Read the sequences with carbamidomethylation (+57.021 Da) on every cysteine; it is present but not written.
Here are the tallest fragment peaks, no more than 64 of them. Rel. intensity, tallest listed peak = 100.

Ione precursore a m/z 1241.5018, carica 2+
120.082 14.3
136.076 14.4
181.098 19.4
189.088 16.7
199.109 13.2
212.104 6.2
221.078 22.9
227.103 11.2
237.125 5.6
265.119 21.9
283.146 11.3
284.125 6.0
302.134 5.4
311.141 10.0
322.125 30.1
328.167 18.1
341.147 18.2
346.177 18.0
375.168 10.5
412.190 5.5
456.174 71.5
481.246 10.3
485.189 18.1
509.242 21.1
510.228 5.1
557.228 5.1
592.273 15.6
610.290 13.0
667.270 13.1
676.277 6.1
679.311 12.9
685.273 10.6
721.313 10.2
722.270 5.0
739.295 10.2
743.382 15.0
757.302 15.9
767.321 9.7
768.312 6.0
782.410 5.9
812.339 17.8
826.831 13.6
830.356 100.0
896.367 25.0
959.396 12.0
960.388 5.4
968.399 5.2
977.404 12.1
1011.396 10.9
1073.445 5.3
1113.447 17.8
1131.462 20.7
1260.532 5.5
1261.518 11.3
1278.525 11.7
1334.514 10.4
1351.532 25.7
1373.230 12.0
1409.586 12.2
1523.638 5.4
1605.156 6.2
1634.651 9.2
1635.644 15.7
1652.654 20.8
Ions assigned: 830.356 y7 | 456.174 int PEND | 322.125 y3 | 221.078 y2 | 265.119 int YT | 509.242 int PTFY | 1652.654 b14 | 1131.462 b10 | 181.098 int TP-H2O | 341.147 int PEN | 485.189 y4 | 328.167 int PTF-H2O | 346.177 int PTF | 1113.447 b10-H2O | 812.339 y7-H2O | 189.088 int TS | 757.302 b7 | 1635.644 b14-NH3 | 136.076 imm Y | 120.082 imm F | 199.109 int TP | 667.270 int PENDPN | 610.290 int PTFYT | 1409.586 b12 | 959.396 y8 | 1278.525 b11 | 1261.518 b11-NH3 | 283.146 int YF-CO | 227.103 int PE | 375.168 int PNY | 1334.514 y11-NH3 | 739.295 b7-H2O | 311.141 int YF | 767.321 int PNYFMN | 1634.651 b14-H2O | 212.104 int PN | 284.125 b3-H2O | 237.125 int YT-CO | 412.190 int TFY | 1260.532 b11-H2O | 302.134 b3 | 1073.445 y9 | 968.399 b9 | 510.228 b5-H2O
Peptide: EATPENDPNYFMNEPTFYTSD - 0.90
Modifications: none | Elemental formula: C109H148N24O41S | Calculated monoisotopic mass: 2480.9955 Da | Protein: Polyadenylate-binding protein-interacting protein 1 (PAIP1, Q9H074) | Position in protein: 388-408 | Organism: Homo sapiens

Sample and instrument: Sample source (organism): Homo sapiens. Dissociation method: HCD.